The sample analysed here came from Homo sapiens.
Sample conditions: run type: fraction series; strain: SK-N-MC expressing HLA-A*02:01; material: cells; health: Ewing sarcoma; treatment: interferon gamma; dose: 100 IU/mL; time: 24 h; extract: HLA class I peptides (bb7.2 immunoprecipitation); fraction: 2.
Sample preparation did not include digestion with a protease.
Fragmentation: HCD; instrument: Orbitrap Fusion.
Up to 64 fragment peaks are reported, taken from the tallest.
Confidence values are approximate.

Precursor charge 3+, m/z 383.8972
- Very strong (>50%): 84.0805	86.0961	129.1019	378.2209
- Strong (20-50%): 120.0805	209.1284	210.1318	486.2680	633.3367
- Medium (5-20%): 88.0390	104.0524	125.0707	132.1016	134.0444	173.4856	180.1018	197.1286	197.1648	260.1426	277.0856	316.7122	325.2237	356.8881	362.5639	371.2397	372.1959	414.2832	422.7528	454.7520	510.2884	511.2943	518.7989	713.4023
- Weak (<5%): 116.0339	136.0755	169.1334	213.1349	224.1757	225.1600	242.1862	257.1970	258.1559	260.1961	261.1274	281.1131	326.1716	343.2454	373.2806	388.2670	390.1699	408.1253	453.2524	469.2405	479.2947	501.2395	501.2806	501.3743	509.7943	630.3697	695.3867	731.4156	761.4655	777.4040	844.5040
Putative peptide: KLM[Oxidation]EMKKLL, 0.99
Formula: C51H96N12O13S2
Share of listed intensity explained: 46%
Bonds covered: 8 of 8
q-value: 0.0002
From protein: Kinetochore-associated protein 1 (KNTC1, P50748)
Species: Homo sapiens
Measured neutral mass: 1148.670 Da
Ion assignments: 132.1016 y1; 373.2806 y3; 501.3743 y4; 316.7122 y5^2; 761.4655 y6; 454.7520 y7^2; 511.2943 y8^2; 242.1862 b2; 777.4040 b6; 453.2524 b7^2; 509.7943 b8^2; 844.5040 y7-CH4SO; 422.7528 y7-CH4SO^2; 479.2947 y8-CH4SO^2; 224.1757 b2-H2O; 225.1600 b2-NH3; 325.2237 b3-CH4SO; 372.1959 b3-NH3; 501.2395 b4-NH3; 713.4023 b6-CH4SO; 501.2806 b8-NH3^2; 362.5639 precursor-CH4SO^3; 378.2209 precursor-NH3^3; 390.1699 int LM[Oxidation]E; 408.1253 int M[Oxidation]EM; 84.0805 imm(K-NH3); 86.0961 imm(L/I); 104.0524 imm(M)